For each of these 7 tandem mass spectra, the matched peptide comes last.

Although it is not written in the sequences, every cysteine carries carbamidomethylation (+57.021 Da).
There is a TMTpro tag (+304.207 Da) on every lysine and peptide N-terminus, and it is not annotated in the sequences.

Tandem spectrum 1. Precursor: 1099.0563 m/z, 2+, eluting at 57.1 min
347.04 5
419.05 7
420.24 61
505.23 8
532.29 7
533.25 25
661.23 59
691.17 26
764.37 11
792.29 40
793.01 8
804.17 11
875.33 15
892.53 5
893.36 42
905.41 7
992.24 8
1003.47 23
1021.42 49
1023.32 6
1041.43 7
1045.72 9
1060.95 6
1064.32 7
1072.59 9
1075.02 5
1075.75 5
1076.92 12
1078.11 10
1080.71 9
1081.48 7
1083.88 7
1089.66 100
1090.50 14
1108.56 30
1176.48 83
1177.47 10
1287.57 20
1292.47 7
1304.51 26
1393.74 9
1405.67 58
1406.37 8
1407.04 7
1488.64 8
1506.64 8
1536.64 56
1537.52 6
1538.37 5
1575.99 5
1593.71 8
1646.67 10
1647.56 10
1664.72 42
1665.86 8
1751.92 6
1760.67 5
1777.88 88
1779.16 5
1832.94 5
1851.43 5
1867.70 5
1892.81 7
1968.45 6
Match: DIQMTQSPSTLSASVGDR
Posterior probability: 99%
Mass error: -1.7 ppm
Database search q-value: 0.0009
Observed mass: 2196.098 Da
Interpreted peaks:
347.04 5 y3
419.05 7 n/a
420.24 61 b1
505.23 8 a2
532.29 7 n/a
533.25 25 b2 or y5
661.23 59 b3
691.17 26 y7
764.37 11 a4
792.29 40 b4
793.01 8 n/a
804.17 11 y8
875.33 15 b5-H2O
892.53 5 n/a
893.36 42 b5
905.41 7 y9
992.24 8 y10
1003.47 23 b6-H2O
1021.42 49 b6
1023.32 6 n/a
1041.43 7 n/a
1045.72 9 n/a
1060.95 6 n/a
1064.32 7 n/a
1072.59 9 n/a
1075.02 5 n/a
1075.75 5 n/a
1076.92 12 n/a
1078.11 10 n/a
1080.71 9 n/a
1081.48 7 n/a
1083.88 7 n/a
1089.66 100 n/a
1090.50 14 n/a
1108.56 30 b7
1176.48 83 y12
1177.47 10 y12 iso1
1287.57 20 y13-NH3
1292.47 7 b9
1304.51 26 y13
1393.74 9 b10
1405.67 58 y14
1406.37 8 n/a
1407.04 7 n/a
1488.64 8 b11-H2O
1506.64 8 b11
1536.64 56 y15
1537.52 6 y15 iso1
1538.37 5 n/a
1575.99 5 n/a
1593.71 8 b12
1646.67 10 y16-H2O or b13-H2O
1647.56 10 n/a
1664.72 42 y16
1665.86 8 y16 iso1
1751.92 6 b14
1760.67 5 y17-NH3
1777.88 88 y17
1779.16 5 n/a
1832.94 5 b15-H2O
1851.43 5 n/a
1867.70 5 n/a
1892.81 7 n/a
1968.45 6 n/a

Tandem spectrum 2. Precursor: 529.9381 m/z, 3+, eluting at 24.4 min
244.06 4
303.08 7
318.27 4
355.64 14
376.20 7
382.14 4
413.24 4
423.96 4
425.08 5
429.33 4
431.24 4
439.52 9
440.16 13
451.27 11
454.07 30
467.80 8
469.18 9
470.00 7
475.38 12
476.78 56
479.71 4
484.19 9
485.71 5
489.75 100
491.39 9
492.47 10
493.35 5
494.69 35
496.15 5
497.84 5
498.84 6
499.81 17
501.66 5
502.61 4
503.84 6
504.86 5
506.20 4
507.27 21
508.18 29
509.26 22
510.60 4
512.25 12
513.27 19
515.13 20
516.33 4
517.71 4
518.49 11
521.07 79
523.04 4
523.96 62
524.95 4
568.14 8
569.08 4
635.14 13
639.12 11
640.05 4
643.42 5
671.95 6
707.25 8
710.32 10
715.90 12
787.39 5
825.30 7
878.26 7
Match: AMQQDAAQHGAR
Posterior probability: 99%
Mass error: +1.0 ppm
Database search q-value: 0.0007
Observed mass: 1586.792 Da
Interpreted peaks:
244.06 4 n/a
303.08 7 y3
318.27 4 n/a
355.64 14 y7++
376.20 7 b1
382.14 4 n/a
413.24 4 y8++
423.96 4 n/a
425.08 5 n/a
429.33 4 n/a
431.24 4 n/a
439.52 9 n/a
440.16 13 y4
451.27 11 n/a
454.07 30 n/a
467.80 8 n/a
469.18 9 n/a
470.00 7 n/a
475.38 12 b6++
476.78 56 n/a
479.71 4 n/a
484.19 9 n/a
485.71 5 n/a
489.75 100 n/a
491.39 9 n/a
492.47 10 n/a
493.35 5 n/a
494.69 35 n/a
496.15 5 n/a
497.84 5 n/a
498.84 6 n/a
499.81 17 n/a
501.66 5 n/a
502.61 4 n/a
503.84 6 n/a
504.86 5 n/a
506.20 4 n/a
507.27 21 b2
508.18 29 n/a
509.26 22 n/a
510.60 4 n/a
512.25 12 n/a
513.27 19 n/a
515.13 20 n/a
516.33 4 n/a
517.71 4 n/a
518.49 11 n/a
521.07 79 n/a
523.04 4 n/a
523.96 62 p-H2O+++
524.95 4 n/a
568.14 8 y5
569.08 4 n/a
635.14 13 n/a
639.12 11 n/a
640.05 4 n/a
643.42 5 b9++
671.95 6 b10++
707.25 8 b11++
710.32 10 y7
715.90 12 n/a
787.39 5 n/a
825.30 7 y8
878.26 7 n/a

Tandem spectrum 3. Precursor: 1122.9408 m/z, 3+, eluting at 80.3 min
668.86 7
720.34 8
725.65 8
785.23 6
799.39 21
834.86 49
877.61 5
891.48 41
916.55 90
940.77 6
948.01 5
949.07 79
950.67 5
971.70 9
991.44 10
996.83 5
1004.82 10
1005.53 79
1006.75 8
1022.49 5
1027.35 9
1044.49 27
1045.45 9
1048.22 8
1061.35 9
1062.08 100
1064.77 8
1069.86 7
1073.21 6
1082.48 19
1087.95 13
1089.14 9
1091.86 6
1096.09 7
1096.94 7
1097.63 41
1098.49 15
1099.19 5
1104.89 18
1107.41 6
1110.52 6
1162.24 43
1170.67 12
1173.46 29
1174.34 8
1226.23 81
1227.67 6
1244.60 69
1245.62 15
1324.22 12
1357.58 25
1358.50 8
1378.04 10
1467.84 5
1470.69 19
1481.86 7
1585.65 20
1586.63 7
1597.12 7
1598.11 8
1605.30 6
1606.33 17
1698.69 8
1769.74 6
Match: QKEVNENFAIDLIAEQPVSEVETR
Posterior probability: 99%
Mass error: +1.2 ppm
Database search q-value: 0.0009
Observed mass: 3365.801 Da
Interpreted peaks:
668.86 7 b6++
720.34 8 y6
725.65 8 n/a
785.23 6 n/a
799.39 21 b8++
834.86 49 b9++
877.61 5 n/a
891.48 41 b10++
916.55 90 y8
940.77 6 n/a
948.01 5 n/a
949.07 79 b11++
950.67 5 n/a
971.70 9 n/a
991.44 10 n/a
996.83 5 n/a
1004.82 10 n/a
1005.53 79 b12++
1006.75 8 n/a
1022.49 5 n/a
1027.35 9 y9-NH3
1044.49 27 y9
1045.45 9 y9 iso1
1048.22 8 n/a
1061.35 9 n/a
1062.08 100 b13++
1064.77 8 n/a
1069.86 7 n/a
1073.21 6 n/a
1082.48 19 n/a
1087.95 13 n/a
1089.14 9 n/a
1091.86 6 n/a
1096.09 7 n/a
1096.94 7 n/a
1097.63 41 b14++
1098.49 15 n/a
1099.19 5 n/a
1104.89 18 n/a
1107.41 6 n/a
1110.52 6 n/a
1162.24 43 b15++
1170.67 12 n/a
1173.46 29 y10
1174.34 8 y10 iso1
1226.23 81 b16++
1227.67 6 n/a
1244.60 69 y11
1245.62 15 y11 iso1
1324.22 12 b18++
1357.58 25 y12
1358.50 8 y12 iso1
1378.04 10 n/a
1467.84 5 y23++
1470.69 19 y13
1481.86 7 b21++
1585.65 20 y14
1586.63 7 y14 iso1
1597.12 7 n/a
1598.11 8 n/a
1605.30 6 n/a
1606.33 17 n/a
1698.69 8 y15
1769.74 6 y16

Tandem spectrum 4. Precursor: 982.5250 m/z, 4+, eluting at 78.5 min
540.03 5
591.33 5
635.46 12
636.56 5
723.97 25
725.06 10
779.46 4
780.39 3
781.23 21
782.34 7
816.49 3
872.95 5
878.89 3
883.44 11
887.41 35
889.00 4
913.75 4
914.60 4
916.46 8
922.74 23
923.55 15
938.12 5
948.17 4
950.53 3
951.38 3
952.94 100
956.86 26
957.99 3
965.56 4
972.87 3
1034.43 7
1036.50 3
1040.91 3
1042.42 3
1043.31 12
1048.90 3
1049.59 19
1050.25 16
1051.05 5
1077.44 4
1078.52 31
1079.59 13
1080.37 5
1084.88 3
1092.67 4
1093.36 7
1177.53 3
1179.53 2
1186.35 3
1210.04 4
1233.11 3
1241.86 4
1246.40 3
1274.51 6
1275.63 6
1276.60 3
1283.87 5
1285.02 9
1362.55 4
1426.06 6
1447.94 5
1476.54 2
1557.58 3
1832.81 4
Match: SSSSQPVTPVSPVWSPGVAPTQPPAFPTSNPSK
Posterior probability: 90%
Mass error: -0.1 ppm
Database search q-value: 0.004
Observed mass: 3926.071 Da
Interpreted peaks:
540.03 5 n/a
591.33 5 y8++
635.46 12 y3
636.56 5 y3 iso1
723.97 25 y11++
725.06 10 n/a
779.46 4 n/a
780.39 3 n/a
781.23 21 b5
782.34 7 b5 iso1
816.49 3 n/a
872.95 5 n/a
878.89 3 n/a
883.44 11 n/a
887.41 35 y14++
889.00 4 n/a
913.75 4 n/a
914.60 4 n/a
916.46 8 n/a
922.74 23 y15++
923.55 15 n/a
938.12 5 n/a
948.17 4 n/a
950.53 3 n/a
951.38 3 n/a
952.94 100 n/a
956.86 26 n/a
957.99 3 n/a
965.56 4 n/a
972.87 3 n/a
1034.43 7 y7
1036.50 3 n/a
1040.91 3 n/a
1042.42 3 b18++
1043.31 12 n/a
1048.90 3 y18++
1049.59 19 n/a
1050.25 16 n/a
1051.05 5 n/a
1077.44 4 n/a
1078.52 31 b8
1079.59 13 b8 iso1
1080.37 5 n/a
1084.88 3 n/a
1092.67 4 y19++
1093.36 7 n/a
1177.53 3 n/a
1179.53 2 n/a
1186.35 3 n/a
1210.04 4 n/a
1233.11 3 n/a
1241.86 4 n/a
1246.40 3 n/a
1274.51 6 n/a
1275.63 6 n/a
1276.60 3 n/a
1283.87 5 n/a
1285.02 9 n/a
1362.55 4 n/a
1426.06 6 n/a
1447.94 5 n/a
1476.54 2 n/a
1557.58 3 n/a
1832.81 4 n/a

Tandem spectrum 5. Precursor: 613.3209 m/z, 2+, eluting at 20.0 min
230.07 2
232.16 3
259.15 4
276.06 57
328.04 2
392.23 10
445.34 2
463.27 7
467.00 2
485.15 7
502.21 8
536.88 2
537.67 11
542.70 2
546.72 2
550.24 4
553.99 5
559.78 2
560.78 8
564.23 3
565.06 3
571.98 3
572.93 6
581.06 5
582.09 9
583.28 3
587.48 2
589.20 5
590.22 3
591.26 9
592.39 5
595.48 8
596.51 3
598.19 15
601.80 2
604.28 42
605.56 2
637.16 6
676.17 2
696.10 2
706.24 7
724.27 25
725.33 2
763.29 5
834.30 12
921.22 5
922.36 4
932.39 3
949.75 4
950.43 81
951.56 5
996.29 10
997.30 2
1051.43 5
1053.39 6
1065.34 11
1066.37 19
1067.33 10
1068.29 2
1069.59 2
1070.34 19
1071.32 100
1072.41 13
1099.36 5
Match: SASSSPETR
Posterior probability: 99%
Mass error: +0.1 ppm
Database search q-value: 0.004
Observed mass: 1224.627 Da
Interpreted peaks:
230.07 2 n/a
232.16 3 n/a
259.15 4 y2-NH3
276.06 57 y2
328.04 2 n/a
392.23 10 b1
445.34 2 b2-H2O
463.27 7 b2
467.00 2 n/a
485.15 7 y4-NH3
502.21 8 y4
536.88 2 n/a
537.67 11 n/a
542.70 2 n/a
546.72 2 n/a
550.24 4 b3
553.99 5 n/a
559.78 2 n/a
560.78 8 n/a
564.23 3 n/a
565.06 3 n/a
571.98 3 n/a
572.93 6 n/a
581.06 5 n/a
582.09 9 n/a
583.28 3 n/a
587.48 2 n/a
589.20 5 y5
590.22 3 n/a
591.26 9 n/a
592.39 5 n/a
595.48 8 n/a
596.51 3 n/a
598.19 15 n/a
601.80 2 n/a
604.28 42 p-H2O++
605.56 2 n/a
637.16 6 b4
676.17 2 y6
696.10 2 n/a
706.24 7 b5-H2O
724.27 25 b5
725.33 2 b5 iso1
763.29 5 y7
834.30 12 y8
921.22 5 n/a
922.36 4 n/a
932.39 3 b7-H2O
949.75 4 n/a
950.43 81 b7
951.56 5 b7 iso1
996.29 10 n/a
997.30 2 n/a
1051.43 5 b8
1053.39 6 n/a
1065.34 11 n/a
1066.37 19 n/a
1067.33 10 n/a
1068.29 2 n/a
1069.59 2 n/a
1070.34 19 n/a
1071.32 100 n/a
1072.41 13 n/a
1099.36 5 n/a

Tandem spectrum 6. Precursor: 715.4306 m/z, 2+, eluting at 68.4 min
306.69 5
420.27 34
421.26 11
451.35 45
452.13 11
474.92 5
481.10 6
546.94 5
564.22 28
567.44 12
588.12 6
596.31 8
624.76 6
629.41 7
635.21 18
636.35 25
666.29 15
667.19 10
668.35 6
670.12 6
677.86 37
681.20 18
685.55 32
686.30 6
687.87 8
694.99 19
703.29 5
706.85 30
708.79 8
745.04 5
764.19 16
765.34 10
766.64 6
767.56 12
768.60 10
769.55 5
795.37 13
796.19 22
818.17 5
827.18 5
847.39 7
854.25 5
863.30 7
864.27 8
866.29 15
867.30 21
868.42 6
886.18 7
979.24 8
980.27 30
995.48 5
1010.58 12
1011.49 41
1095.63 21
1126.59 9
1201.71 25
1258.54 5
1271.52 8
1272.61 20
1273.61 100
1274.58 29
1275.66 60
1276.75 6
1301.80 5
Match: DFVEALK
Posterior probability: 99%
Mass error: -0.5 ppm
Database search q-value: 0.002
Observed mass: 1428.847 Da
Interpreted peaks:
306.69 5 n/a
420.27 34 b1
421.26 11 b1 iso1
451.35 45 y1
452.13 11 n/a
474.92 5 n/a
481.10 6 n/a
546.94 5 n/a
564.22 28 y2
567.44 12 b2
588.12 6 n/a
596.31 8 n/a
624.76 6 n/a
629.41 7 n/a
635.21 18 y3
636.35 25 n/a
666.29 15 b3
667.19 10 n/a
668.35 6 n/a
670.12 6 n/a
677.86 37 n/a
681.20 18 n/a
685.55 32 n/a
686.30 6 n/a
687.87 8 n/a
694.99 19 n/a
703.29 5 n/a
706.85 30 n/a
708.79 8 n/a
745.04 5 n/a
764.19 16 y4
765.34 10 n/a
766.64 6 n/a
767.56 12 n/a
768.60 10 n/a
769.55 5 n/a
795.37 13 b4
796.19 22 n/a
818.17 5 n/a
827.18 5 n/a
847.39 7 n/a
854.25 5 n/a
863.30 7 y5
864.27 8 n/a
866.29 15 b5
867.30 21 n/a
868.42 6 n/a
886.18 7 n/a
979.24 8 b6
980.27 30 n/a
995.48 5 n/a
1010.58 12 y6
1011.49 41 n/a
1095.63 21 n/a
1126.59 9 n/a
1201.71 25 n/a
1258.54 5 n/a
1271.52 8 n/a
1272.61 20 n/a
1273.61 100 n/a
1274.58 29 n/a
1275.66 60 n/a
1276.75 6 n/a
1301.80 5 n/a

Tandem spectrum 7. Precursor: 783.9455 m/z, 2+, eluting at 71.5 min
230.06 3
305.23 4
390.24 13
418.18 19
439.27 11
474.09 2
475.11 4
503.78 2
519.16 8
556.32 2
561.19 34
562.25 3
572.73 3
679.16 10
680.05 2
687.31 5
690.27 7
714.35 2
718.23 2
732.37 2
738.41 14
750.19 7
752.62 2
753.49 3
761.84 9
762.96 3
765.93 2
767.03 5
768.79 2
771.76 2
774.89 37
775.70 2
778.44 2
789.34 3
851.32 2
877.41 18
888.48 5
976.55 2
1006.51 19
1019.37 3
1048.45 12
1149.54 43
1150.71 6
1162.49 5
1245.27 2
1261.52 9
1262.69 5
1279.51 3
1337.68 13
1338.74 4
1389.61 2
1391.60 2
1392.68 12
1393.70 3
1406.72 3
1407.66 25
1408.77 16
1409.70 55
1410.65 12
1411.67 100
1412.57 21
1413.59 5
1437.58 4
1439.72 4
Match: LTCVVESSVLR
Posterior probability: 99%
Mass error: -0.5 ppm
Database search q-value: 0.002
Observed mass: 1565.876 Da
Interpreted peaks:
230.06 3 n/a
305.23 4 n/a
390.24 13 a1
418.18 19 b1
439.27 11 n/a
474.09 2 y4
475.11 4 n/a
503.78 2 n/a
519.16 8 b2
556.32 2 n/a
561.19 34 y5
562.25 3 y5 iso1
572.73 3 n/a
679.16 10 b3
680.05 2 b3 iso1
687.31 5 n/a
690.27 7 y6
714.35 2 n/a
718.23 2 n/a
732.37 2 n/a
738.41 14 n/a
750.19 7 n/a
752.62 2 n/a
753.49 3 n/a
761.84 9 n/a
762.96 3 n/a
765.93 2 n/a
767.03 5 n/a
768.79 2 n/a
771.76 2 n/a
774.89 37 p-H2O++
775.70 2 n/a
778.44 2 b4
789.34 3 y7
851.32 2 n/a
877.41 18 b5
888.48 5 y8
976.55 2 n/a
1006.51 19 b6
1019.37 3 n/a
1048.45 12 y9
1149.54 43 y10
1150.71 6 y10 iso1
1162.49 5 b8-H2O
1245.27 2 n/a
1261.52 9 b9-H2O
1262.69 5 b9-H2O iso1
1279.51 3 b9
1337.68 13 n/a
1338.74 4 n/a
1389.61 2 n/a
1391.60 2 n/a
1392.68 12 b10
1393.70 3 b10 iso1
1406.72 3 n/a
1407.66 25 n/a
1408.77 16 n/a
1409.70 55 n/a
1410.65 12 n/a
1411.67 100 n/a
1412.57 21 n/a
1413.59 5 n/a
1437.58 4 n/a
1439.72 4 n/a

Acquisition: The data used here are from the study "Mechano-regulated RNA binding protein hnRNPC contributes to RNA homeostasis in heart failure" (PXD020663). The origin of the sample is Homo sapiens. The study asks how extracellular matrix remodelling in heart failure changes the RNA-binding protein hnRNPC, its localisation to the sarcomeric Z-disk, and alternative splicing. The proteomics part uses hnRNPC immunoprecipitation and TMT-labelled quantitative proteomics. The enzyme used for digestion was trypsin. Recorded with CID fragmentation (instrument: Orbitrap Fusion Lumos). MS2 resolution: low (0.5 m/z tolerance).